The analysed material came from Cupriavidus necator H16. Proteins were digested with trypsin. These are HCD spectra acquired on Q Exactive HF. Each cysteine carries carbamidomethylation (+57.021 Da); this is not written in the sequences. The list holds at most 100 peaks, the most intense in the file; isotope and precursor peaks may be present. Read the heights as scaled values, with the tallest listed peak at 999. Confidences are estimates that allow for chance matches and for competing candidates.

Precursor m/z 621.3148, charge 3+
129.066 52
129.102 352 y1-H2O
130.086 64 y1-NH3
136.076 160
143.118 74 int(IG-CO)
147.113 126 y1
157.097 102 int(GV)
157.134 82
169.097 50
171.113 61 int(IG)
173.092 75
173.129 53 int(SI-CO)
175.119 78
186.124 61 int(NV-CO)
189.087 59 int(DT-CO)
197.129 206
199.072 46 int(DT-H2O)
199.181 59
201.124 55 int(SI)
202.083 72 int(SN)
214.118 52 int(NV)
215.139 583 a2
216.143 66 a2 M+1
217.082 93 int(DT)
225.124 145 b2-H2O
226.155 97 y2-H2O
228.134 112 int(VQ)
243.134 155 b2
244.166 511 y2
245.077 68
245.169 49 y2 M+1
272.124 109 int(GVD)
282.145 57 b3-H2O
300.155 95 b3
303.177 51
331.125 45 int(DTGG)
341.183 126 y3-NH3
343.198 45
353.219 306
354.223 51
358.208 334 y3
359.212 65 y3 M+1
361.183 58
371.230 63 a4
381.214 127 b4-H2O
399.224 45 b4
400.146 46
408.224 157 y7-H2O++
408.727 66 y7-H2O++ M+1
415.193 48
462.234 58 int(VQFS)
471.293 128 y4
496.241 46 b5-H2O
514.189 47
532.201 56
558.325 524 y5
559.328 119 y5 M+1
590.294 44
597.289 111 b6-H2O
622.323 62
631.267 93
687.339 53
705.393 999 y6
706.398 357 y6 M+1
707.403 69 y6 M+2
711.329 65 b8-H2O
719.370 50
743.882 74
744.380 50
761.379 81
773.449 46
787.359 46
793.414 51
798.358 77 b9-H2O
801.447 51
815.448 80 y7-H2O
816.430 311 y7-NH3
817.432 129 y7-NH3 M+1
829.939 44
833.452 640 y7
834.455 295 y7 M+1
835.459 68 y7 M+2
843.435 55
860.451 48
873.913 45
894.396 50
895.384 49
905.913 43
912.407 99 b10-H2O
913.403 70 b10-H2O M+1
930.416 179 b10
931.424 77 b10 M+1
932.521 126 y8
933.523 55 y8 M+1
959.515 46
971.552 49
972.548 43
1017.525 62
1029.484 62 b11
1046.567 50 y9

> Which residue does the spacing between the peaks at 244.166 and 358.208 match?
They sit 114.042 apart, and that matches asparagine (N) (residue mass 114.043).

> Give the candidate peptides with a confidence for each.
EIGVDTGGSNVQFSINPK, 99%

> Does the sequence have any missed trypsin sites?
No missed cleavages.